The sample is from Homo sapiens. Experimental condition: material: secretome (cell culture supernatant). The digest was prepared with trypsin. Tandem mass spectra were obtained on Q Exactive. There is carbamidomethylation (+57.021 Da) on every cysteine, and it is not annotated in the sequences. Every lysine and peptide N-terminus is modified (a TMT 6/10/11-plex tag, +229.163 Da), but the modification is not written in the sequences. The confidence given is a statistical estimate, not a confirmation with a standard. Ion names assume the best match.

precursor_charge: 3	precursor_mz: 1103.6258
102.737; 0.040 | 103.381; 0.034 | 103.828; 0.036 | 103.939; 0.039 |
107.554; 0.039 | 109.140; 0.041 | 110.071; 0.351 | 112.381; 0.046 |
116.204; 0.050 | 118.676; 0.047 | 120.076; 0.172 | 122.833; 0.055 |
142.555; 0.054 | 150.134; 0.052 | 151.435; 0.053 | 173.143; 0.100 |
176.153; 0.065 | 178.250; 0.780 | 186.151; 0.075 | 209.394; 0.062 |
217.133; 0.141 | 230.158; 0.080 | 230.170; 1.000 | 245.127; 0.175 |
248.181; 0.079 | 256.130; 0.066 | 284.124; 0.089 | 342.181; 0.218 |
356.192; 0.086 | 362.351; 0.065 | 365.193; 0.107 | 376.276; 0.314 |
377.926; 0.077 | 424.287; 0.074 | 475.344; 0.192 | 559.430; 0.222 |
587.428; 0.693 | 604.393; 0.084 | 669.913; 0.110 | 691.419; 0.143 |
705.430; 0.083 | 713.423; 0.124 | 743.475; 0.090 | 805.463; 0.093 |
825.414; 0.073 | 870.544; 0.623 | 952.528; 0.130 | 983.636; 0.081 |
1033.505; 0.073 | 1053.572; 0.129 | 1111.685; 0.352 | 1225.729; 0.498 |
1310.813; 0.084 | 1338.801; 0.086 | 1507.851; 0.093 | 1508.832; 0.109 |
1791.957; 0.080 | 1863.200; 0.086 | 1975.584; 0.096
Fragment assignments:
376.276,y1
475.344,y2
604.393,y3
691.419,y4
805.463,y5
952.528,y6
1053.572,y7
1507.851,y11
587.428,b1
870.544,b4
983.636,b5
1111.685,b6
1225.729,b7
1338.801,b8
669.913,b8++
705.430,b9++
559.430,a1
1310.813,a8
217.133,PF-CO internal
245.127,PF internal
256.130,PGT internal
284.124,PAD internal
342.181,PPF internal
356.192,LQN internal
110.071,Imm-H
230.170,whole tag
Rank 1: KPADLQNLAPGTHPPFITFNSEVK
Match confidence: almost certain
Also possible: none
Modified residues: only the fixed ones
Formula: C144[13C]12H245N34[15N]3O41
Monoisotopic mass: 3307.8537 Da
Precursor error: +0.6 ppm
Bonds covered: 15 of 23
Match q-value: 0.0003
Protein match: Chloride intracellular channel protein 4 (CLIC4, Q9Y696)
Position in protein: 62-85
Order not shown by the fragments: P2-D4, P10-H13, P14-I17